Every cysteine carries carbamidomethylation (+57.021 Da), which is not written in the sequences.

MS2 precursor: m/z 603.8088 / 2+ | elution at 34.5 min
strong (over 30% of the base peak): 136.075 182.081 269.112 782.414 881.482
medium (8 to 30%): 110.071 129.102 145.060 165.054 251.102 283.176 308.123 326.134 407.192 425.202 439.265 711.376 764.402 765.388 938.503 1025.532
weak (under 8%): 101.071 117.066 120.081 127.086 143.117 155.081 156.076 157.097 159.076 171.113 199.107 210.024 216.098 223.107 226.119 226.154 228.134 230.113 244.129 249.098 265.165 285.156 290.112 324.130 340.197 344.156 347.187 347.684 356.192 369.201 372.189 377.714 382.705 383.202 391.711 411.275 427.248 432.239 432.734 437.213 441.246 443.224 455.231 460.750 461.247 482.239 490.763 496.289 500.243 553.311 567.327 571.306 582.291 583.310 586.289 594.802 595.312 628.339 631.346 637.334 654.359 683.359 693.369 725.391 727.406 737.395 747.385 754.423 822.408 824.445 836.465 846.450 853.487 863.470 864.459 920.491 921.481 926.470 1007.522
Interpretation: GPKGVNTGAVGSY - almost certain, 99%
PTMs: none; Formula: C52H83N15O18; Mass error: -0.8 ppm; Share of listed intensity explained: 84%; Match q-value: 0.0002; Source protein: Cysteine-rich protein 2 (CRIP2, P52943); Taxon: Homo sapiens; Observed mass: 1205.603 Da
Fragment ions: 182.081: y1; 269.112: y2; 326.134: y3; 425.202: y4; 155.081: b2; 283.176: b3; 340.197: b4; 439.265: b5; 553.311: b6; 654.359: b7; 711.376: b8; 356.192: b8^2; 782.414: b9; 391.711: b9^2; 881.482: b10; 441.246: b10^2; 938.503: b11; 1025.532: b12; 251.102: y2-H2O; 308.123: y3-H2O; 407.192: y4-H2O; 265.165: b3-H2O; 637.334: b7-NH3; 693.369: b8-H2O; 347.187: b8-H2O^2; 764.402: b9-H2O; 765.388: b9-NH3; 382.705: b9-H2O^2; 383.202: b9-NH3^2; 863.470: b10-H2O; 864.459: b10-NH3; 432.239: b10-H2O^2; 432.734: b10-NH3^2; 920.491: b11-H2O; 921.481: b11-NH3; 460.750: b11-H2O^2; 461.247: b11-NH3^2; 1007.522: b12-H2O; 127.086: a2; 754.423: a9; 853.487: a10; 594.802: prec-H2O^2; 117.066: internal GS-CO; 129.102: internal GV-CO; 143.117: internal AV-CO; 145.060: internal GS; 157.097: internal GV; 159.076: internal TG; 171.113: internal AV; 216.098: internal NT; 226.119: internal VGS-H2O; 226.154: internal PK; 228.134: internal GAV; 230.113: internal TGA; 244.129: internal VGS; 285.156: internal GAVG; 344.156: internal NTGA; 372.189: internal GVNT; 496.289: internal PKGVN; 136.075: imm. Y

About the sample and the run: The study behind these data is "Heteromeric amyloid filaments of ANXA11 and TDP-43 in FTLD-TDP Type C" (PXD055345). In terms of species, the sample is from Homo sapiens. Sample conditions: material: prefrontal cortex, sarkosyl-insoluble filament extract; clinical group: FTLD-TDP type C; extract: sarkosyl-insoluble, chymotrypsin digest; fraction: 3. Proteolytic enzyme: chymotrypsin. Spectra from Q Exactive Plus, fragmentation method HCD.